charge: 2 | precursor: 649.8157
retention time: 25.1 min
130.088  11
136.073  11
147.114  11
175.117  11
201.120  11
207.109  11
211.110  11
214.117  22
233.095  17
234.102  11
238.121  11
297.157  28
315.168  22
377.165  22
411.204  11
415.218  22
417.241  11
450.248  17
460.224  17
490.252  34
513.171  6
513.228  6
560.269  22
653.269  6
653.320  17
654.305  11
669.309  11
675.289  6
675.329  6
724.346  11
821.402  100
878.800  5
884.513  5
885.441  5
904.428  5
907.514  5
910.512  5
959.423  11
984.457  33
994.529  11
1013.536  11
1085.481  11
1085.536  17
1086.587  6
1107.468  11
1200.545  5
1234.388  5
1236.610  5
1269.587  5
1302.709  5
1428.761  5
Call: GGVTYPAYIDDK
Estimated probability: 99%
Mods: none; Formula: C59H87N13O20; Bonds covered: 8 of 11; Protein: Glucose-6-phosphate 1-dehydrogenase (LOC101498020, A0A1S2XPS3); Protein positions: 386-397; Observed mass: 1297.617 Da; Order not fixed by the main ion series: G1-V3
Assignments: 147.114 -> y1, 377.165 -> y3, 490.252 -> y4, 653.320 -> y5, 724.346 -> y6, 821.402 -> y7, 411.204 -> y7++, 984.457 -> y8, 1085.536 -> y9, 214.117 -> b3, 315.168 -> b4, 130.088 -> y1-NH3, 297.157 -> b4-H2O, 460.224 -> b5-H2O, 560.269 -> int(PAYID), 136.073 -> imm Y

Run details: Sampled organism(s): Cicer arietinum. Phosphoproteome study of chickpea seeds across three sequential developmental phases (nutrient synthesis, accumulation and utilization), spanning the photoheterotrophic developing seed to mature and germinating seeds. TiO2-enriched phosphopeptides from each phase were analysed in triplicate. Proteins were digested with trypsin. What were the spectra measured on? TripleTOF 6600.